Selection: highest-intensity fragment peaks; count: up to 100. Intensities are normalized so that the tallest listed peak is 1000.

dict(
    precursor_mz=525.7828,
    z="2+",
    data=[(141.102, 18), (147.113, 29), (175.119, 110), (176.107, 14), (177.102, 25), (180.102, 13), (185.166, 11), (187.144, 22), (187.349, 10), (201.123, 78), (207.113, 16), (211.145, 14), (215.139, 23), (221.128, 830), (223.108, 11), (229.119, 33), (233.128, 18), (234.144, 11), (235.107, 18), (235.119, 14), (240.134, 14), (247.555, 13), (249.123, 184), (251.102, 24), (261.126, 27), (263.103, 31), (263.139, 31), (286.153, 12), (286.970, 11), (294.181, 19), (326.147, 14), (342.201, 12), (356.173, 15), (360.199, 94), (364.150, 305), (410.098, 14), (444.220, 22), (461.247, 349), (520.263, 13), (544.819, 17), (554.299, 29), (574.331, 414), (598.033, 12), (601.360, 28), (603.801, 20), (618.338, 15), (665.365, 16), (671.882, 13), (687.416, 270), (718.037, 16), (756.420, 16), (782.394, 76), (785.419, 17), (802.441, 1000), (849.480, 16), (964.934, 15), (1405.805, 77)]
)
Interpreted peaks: [(175.119, "y(1)"), (360.199, "y(3)"), (461.247, "y(4)"), (574.331, "y(5)"), (687.416, "y(6)"), (802.441, "y(7)"), (249.123, "b(2)"), (364.150, "b(3)"), (286.153, "y(2)-NH3"), (444.220, "y(4)-NH3"), (785.419, "y(7)-NH3"), (221.128, "a(2)"), (187.144, "internal LT-CO"), (201.123, "internal DL-CO"), (215.139, "internal LT"), (229.119, "internal DL"), (235.107, "internal FD-CO"), (263.103, "internal FD"), (342.201, "internal DLL")]
Likeliest peptide: TFDLLTGQR
Confidence in the match: 99%
Other possibilities: none in contention
Intensity explained: 83%
Backbone bonds with an ion: 6 of 8
Observed mass: 1049.551 Da
Specificity: one end was not made by the enzyme
Residues whose order the peaks leave open: T1-F2, G7-Q8

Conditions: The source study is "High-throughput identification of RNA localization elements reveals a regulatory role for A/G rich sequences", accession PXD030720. Sample source (organism): Mus musculus. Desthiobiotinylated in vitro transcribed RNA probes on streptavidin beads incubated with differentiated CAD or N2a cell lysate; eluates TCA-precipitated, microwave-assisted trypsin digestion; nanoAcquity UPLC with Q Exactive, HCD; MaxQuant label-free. Experimental condition: material: RNA pull-down eluate from differentiated neuronal cell lysate; extract: desthiobiotinylated RNA affinity purification. Enzymatic digestion was performed using trypsin. Analysis was carried out on Q Exactive HF. The software merged each recognised isotope cluster into one peak at charge 1.